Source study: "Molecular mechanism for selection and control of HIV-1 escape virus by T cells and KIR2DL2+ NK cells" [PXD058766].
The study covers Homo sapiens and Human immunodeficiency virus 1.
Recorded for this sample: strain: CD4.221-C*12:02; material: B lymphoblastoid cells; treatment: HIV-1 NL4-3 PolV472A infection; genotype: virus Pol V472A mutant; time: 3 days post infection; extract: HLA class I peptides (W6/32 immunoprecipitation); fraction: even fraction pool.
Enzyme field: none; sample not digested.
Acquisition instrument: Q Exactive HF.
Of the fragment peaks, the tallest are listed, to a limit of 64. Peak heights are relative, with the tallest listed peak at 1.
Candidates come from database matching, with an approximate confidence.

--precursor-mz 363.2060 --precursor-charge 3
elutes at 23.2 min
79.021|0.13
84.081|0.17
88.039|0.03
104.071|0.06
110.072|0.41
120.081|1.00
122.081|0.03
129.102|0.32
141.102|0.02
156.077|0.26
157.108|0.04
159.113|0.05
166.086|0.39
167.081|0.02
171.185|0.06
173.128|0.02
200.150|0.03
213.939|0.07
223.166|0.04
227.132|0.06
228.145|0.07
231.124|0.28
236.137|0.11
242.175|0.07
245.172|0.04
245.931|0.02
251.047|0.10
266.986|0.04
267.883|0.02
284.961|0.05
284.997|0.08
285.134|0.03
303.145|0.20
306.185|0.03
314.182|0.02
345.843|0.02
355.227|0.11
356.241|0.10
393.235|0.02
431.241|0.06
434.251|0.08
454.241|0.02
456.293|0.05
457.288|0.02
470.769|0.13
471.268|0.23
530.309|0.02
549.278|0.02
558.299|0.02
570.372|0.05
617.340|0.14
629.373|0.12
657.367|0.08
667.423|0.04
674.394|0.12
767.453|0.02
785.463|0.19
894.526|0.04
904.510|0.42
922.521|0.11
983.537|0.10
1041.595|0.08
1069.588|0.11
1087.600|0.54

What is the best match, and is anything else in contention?
RAKDSVKHF
ID confidence: 0.99

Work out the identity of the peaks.
166.086 y1, 303.145 y2, 431.241 y3, 530.309 y4, 617.340 y5, 228.145 b2, 356.241 b3, 471.268 b4, 236.137 b4²⁺, 558.299 b5, 657.367 b6, 785.463 b7, 393.235 b7²⁺, 922.521 b8, 285.134 y2-H2O, 454.241 b4-NH3, 227.132 b4-H2O²⁺, 767.453 b7-H2O, 904.510 b8-H2O, 200.150 a2, 629.373 a6, 894.526 a8, 1087.600 parent, 84.081 Imm-K-NH3, 88.039 Imm-D, 110.072 Imm-H, 120.081 Imm-F

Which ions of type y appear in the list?
y1, y2, y3, y4 and y5.

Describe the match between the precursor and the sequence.
Expected m/z 363.2051; deviation +2.5 ppm.

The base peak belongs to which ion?
At m/z 120.081 the ion is Imm-F, which denotes the immonium ion of phenylalanine.